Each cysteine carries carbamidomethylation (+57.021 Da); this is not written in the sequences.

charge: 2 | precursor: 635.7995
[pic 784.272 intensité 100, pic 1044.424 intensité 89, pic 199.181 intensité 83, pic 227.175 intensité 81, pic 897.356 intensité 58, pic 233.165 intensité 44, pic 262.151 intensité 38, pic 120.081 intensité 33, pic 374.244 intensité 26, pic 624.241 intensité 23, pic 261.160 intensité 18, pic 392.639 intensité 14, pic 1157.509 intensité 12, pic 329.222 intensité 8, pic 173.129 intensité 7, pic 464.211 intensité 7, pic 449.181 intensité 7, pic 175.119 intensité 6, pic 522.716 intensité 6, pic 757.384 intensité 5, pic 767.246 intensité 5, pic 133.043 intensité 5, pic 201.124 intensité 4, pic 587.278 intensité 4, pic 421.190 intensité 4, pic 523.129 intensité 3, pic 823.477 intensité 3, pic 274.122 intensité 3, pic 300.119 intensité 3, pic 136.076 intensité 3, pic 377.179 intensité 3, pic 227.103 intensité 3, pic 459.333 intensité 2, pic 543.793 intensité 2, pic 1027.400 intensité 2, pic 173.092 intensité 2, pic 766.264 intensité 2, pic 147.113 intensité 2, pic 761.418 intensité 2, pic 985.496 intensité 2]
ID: ILFICCSDSR
Conf.: confident, 99%
Modifications: only the fixed ones
Monoisotopic mass: 1269.5846 Da
Matched intensity: 93%
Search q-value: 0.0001
Measured neutral mass: 1269.584 Da
Identified fragments: imm. F (120.081), imm. C(cam) (133.043), y_1 (175.119), a_2 (199.181), b_2 (227.175), int. LF-CO (233.165), int. LF (261.160), y_2 (262.151), int. IC (274.122), b_3 (374.244), y_3 (377.179), y_6++ (392.639), int. FIC (421.190), y_7++ (449.181), y_4 (464.211), y_8++ (522.716), int. CCSD (523.129), y_5 (624.241), y_6-H2O (766.264), y_6-NH3 (767.246), y_6 (784.272), y_7 (897.356), y_8-NH3 (1027.400), y_8 (1044.424), y_9 (1157.509)

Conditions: The sample is from Synechocystis sp. PCC 6803 substr. GT-I. Sample details: strain: PCC 6803 substrain GT-I; material: cells; medium: BG-11; setting: turbidostat photobioreactor, artificial day-night light regime, 7% CO2. Peptides were generated by digestion with trypsin. The mass spectrometer used was Q Exactive HF, with HCD as the fragmentation method.